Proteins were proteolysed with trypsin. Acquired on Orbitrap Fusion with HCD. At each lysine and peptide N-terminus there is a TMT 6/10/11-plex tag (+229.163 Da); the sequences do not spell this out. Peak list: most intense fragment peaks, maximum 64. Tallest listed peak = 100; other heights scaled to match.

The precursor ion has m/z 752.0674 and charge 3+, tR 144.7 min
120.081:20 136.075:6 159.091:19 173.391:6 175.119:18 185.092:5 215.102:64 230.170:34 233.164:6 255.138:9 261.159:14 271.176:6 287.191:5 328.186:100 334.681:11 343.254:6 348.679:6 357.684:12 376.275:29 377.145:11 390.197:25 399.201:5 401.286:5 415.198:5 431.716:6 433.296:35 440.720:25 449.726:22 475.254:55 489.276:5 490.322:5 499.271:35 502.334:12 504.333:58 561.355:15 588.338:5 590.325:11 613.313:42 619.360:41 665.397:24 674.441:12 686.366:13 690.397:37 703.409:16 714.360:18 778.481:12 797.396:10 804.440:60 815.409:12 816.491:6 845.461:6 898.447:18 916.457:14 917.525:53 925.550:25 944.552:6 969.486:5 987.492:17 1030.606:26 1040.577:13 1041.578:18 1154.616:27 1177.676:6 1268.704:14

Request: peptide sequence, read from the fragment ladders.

Converting the precursor at m/z 752.0674 (3+) to neutral mass gives 2253.180 Da.

y ladder, starting at 19.018 for water plus a proton, read from the C-terminus:
y1 175.119: +156.101 = R
y3 401.286: +226.167 = possibly L/I + L/I
y4 502.334: +101.048 = T
y5 665.397: +163.063 = Y
y6 778.481: +113.084 = L/I
y7 925.550: +147.069 = F
y8 1040.577: +115.027 = D
y9 1154.616: +114.039 = N
Delta mass, final y ion to intact peptide (MH+): 1099.57 = residues not identified by this step

The b-ion series, read from the N-terminus, with a start of 1.007 (one proton):
b1 287.191: +286.184 = G with the terminal +229.16
b3 499.271: +212.080 = a gap (could be D + P, in either order)
b4 613.313: +114.042 = N
b5 714.360: +101.047 = T
b6 815.409: +101.049 = T
b7 916.457: +101.048 = T
b8 987.492: +71.035 = A

Between the cleavages of b 987.492 and y 1154.616, by the precursor mass: 113.09 = L/I

What the steps support is G{212.080}NTTTALNDFLYT{226.167}R; they leave the rest open. Mass does not tell L from I, so L stands for either.

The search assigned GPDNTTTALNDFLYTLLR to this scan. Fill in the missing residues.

The gap of 212.080 is PD, calculated 212.080.
The gap of 226.167 is LL, calculated 226.168.
Total: 2253.184 Da calculated, 2253.180 Da from the precursor.

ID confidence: high
Fragment assignments: 120.08 [imm(F)]; 136.08 [imm(Y)]; 175.12 [y1]; 230.17 [tag ion]; 271.18 [y2-NH3]; 287.19 [b1]; 377.15 [NDF internal]; 401.29 [y3]; 499.27 [b3]; 502.33 [y4]; 613.31 [b4]; 665.40 [y5]; 686.37 [a5]; 714.36 [b5]; 778.48 [y6]; 797.40 [b6-H2O]; 815.41 [b6]; 898.45 [b7-H2O]; 916.46 [b7]; 925.55 [y7]; 969.49 [b8-H2O]; 987.49 [b8]; 1040.58 [y8]; 1154.62 [y9]